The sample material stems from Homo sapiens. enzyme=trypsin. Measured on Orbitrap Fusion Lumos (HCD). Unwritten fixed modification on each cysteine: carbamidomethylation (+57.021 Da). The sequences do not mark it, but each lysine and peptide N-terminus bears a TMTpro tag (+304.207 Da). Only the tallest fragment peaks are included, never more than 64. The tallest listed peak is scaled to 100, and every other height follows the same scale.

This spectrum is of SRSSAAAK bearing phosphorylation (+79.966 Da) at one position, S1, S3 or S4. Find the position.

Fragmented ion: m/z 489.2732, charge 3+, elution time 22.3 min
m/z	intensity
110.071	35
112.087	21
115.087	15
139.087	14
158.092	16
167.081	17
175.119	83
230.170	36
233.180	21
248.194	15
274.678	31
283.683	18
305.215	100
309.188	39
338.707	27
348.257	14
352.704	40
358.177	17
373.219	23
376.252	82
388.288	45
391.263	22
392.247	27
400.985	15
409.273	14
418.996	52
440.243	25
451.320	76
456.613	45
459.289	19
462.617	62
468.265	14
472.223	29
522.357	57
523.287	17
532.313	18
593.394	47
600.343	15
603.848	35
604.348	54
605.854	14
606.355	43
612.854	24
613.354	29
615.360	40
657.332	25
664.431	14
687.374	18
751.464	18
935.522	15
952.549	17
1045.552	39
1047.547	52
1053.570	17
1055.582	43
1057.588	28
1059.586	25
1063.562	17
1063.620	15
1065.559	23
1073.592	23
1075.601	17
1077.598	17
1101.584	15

Modification site S3, peptide SRS[+79.9663]SAAAK. A modification at S3 accounts for b3^2 at 358.177 and y5 at 751.464, whereas one at S4 does not. Fits S3, not S1: b2^2 at 274.678 and b1 at 392.247.

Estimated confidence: 0.98
Ion assignments: 305.215 is cleaved tag | 451.320 is y1 | 522.357 is y2 | 593.394 is y3 | 456.613 is precursor-98^3 | 352.704 is b4-98^2 | 309.188 is b3-98^2 | 274.678 is b2^2 | 392.247 is b1 | 112.087 is imm(R-17) | 751.464 is y5 | 358.177 is b3^2 | 664.431 is y4